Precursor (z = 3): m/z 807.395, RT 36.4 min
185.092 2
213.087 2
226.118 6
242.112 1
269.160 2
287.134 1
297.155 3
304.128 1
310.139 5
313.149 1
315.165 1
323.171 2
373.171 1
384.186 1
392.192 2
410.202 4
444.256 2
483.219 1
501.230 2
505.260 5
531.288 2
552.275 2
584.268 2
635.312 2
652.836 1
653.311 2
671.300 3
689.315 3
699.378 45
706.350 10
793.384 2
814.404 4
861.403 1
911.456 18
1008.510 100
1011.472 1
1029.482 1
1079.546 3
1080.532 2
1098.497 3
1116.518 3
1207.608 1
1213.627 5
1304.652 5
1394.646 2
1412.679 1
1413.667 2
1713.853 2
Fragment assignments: 1008.510 [y10+], 699.378 [y7+], 911.456 [y9+], 226.118 [internal GPA], 310.139 [internal PPD], 1304.652 [y14+], 410.202 [internal PGPAS], 814.404 [y8+], 297.155 [internal PGAA], 1098.497 [b13-H2O+], 1079.546 [y11+], 1116.518 [b13+], 689.315 [b8-H2O+], 444.256 [y4+], 213.087 [internal PD], 1713.853 [y19+], 323.171 [internal PGPA], 531.288 [y5+], 501.230 [b6-H2O+], 185.092 [internal SP], 1394.646 [b17-H2O+], 313.149 [internal GPAS], 1011.472 [b12-H2O+], 1029.482 [b12+], 652.836 [y14++], 373.171 [b4-H2O+], 1207.608 [y13+], 242.112 [internal SPG]
Ranked matches: {"TSTTGATSPGPASPGAAPPDPASPTAR": "highly likely, 90%"}
Mods: none
Theoretical neutral mass: 2419.1615 Da
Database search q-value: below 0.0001
From protein: Methyltransferase (SMACR_02092, A0A8S8ZKD6)
Location: 24-50
Protein's organism: Sordaria macrospora

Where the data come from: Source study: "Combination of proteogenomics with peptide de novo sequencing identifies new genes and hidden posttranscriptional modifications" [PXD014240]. The material is from Sordaria macrospora. Experimental condition: strain: R19027 (wild type); genotype: wild type; genome: PRJNA391581; material: mycelium; time: 7 days; medium: BMM liquid medium; method: trypsin digestion, pH 8. Protease for the digest: trypsin.